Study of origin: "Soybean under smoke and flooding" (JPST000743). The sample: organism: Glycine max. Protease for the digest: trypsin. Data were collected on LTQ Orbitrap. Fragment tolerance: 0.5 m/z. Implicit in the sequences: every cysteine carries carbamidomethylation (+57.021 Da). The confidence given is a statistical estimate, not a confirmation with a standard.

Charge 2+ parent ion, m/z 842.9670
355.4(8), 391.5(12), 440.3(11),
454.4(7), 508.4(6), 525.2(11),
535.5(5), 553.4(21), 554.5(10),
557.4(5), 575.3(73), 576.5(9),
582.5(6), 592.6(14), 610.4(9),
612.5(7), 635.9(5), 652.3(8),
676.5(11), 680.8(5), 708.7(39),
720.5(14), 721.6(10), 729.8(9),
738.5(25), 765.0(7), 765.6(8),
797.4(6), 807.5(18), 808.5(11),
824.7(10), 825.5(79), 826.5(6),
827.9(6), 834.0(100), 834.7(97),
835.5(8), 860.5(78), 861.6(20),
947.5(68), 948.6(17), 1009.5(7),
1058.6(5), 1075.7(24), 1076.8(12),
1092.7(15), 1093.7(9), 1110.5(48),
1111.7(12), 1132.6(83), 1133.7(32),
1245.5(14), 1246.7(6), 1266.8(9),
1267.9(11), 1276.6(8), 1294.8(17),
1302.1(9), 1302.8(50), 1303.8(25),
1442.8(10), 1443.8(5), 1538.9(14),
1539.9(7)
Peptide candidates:
  VGLIGLGQSPSTPSPFK [firm, 99%]
Formula: C77H125N19O23
Error: -0.1 ppm
Bonds covered: 12 of 16
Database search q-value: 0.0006
Stretches of unproven order: V1-G2, P10-S11, P13-S14, P15-F16
Labelled peaks: 834.0: p-H2O++, 1132.6: y11+, 825.5: b9+, 860.5: y8+, 575.3: y5+, 947.5: y9+, 1302.8: y13+, 1110.5: b12+, 708.7: y14++, 1133.7: y11+ iso1, 738.5: b8+, 1303.8: y13+ iso1, 1075.7: y10+, 553.4: b6+, 861.6: y8+ iso1, 807.5: b9-H2O+, 948.6: y9+ iso1, 1294.8: b14+, 1092.7: b12-H2O+, 1245.5: y12+, 1538.9: b16+, 720.5: b8-H2O+, 592.6: b7-H2O+, 1076.8: y10+ iso1, 1111.7: b12+ iso1, 391.5: y3+, 676.5: y6+, 440.3: b5+, 554.5: b6+ iso1, 1093.7: b12-H2O+ iso1, 610.4: b7+, 576.5: y5+ iso1, 355.4: a4+, 1276.6: b14-H2O+, 765.0: y15++, 1009.5: b11+, 1539.9: b16+ iso1, 797.4: a9+, 826.5: b9+ iso1, 582.5: a7+, 1246.7: y12+ iso1, 557.4: y5-H2O+, 535.5: b6-H2O+, 1058.6: y10-NH3+